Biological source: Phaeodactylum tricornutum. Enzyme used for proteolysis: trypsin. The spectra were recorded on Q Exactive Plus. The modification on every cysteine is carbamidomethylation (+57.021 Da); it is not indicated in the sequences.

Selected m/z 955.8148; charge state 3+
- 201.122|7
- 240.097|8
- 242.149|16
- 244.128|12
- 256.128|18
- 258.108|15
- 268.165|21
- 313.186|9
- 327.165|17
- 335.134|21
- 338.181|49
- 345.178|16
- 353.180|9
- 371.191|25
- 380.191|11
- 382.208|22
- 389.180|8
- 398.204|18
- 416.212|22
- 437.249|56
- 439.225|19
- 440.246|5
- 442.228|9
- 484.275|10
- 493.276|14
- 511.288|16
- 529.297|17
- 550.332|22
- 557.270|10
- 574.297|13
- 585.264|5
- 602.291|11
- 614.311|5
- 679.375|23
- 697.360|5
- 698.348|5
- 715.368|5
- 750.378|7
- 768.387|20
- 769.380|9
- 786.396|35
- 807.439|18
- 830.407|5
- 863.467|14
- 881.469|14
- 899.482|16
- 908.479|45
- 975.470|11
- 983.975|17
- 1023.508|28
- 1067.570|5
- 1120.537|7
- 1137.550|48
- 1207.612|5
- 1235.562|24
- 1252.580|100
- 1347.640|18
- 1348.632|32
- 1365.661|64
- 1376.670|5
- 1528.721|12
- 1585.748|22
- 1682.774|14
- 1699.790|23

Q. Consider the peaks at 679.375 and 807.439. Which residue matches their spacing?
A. Gap of 128.064 observed, consistent with residue mass 128.059 for glutamine (Q).

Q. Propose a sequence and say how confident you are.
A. {"ATTAALQEIPAVNGYIDNDTQEIVYR": 0.99}

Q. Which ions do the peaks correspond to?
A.
| m/z | ion |
|---|---|
| 240.097 | internal QE-H2O |
| 242.149 | internal LQ |
| 244.128 | internal TAA |
| 256.128 | b3-H2O |
| 258.108 | internal QE |
| 268.165 | internal PAV |
| 313.186 | internal ALQ |
| 327.165 | b4-H2O |
| 335.134 | internal NGY |
| 338.181 | y2 |
| 345.178 | b4 |
| 353.180 | internal LQE-H2O |
| 371.191 | internal LQE |
| 382.208 | internal PAVN |
| 398.204 | b5-H2O |
| 416.212 | b5 |
| 437.249 | y3 |
| 442.228 | internal ALQE |
| 484.275 | internal LQEI |
| 511.288 | b6-H2O |
| 529.297 | b6 |
| 550.332 | y4 |
| 602.291 | internal PAVNGY |
| 679.375 | y5 |
| 768.387 | b8-H2O |
| 786.396 | b8 |
| 807.439 | y6 |
| 881.469 | b9-H2O |
| 899.482 | b9 |
| 908.479 | y7 |
| 975.470 | y17-NH3++ |
| 983.975 | y17++ |
| 1023.508 | y8 |
| 1067.570 | b11 |
| 1137.550 | y9 |
| 1235.562 | y10-NH3 |
| 1252.580 | y10 |
| 1347.640 | y11-H2O |
| 1348.632 | y11-NH3 |
| 1365.661 | y11 |
| 1528.721 | y12 |
| 1585.748 | y13 |
| 1682.774 | y14-NH3 |
| 1699.790 | y14 |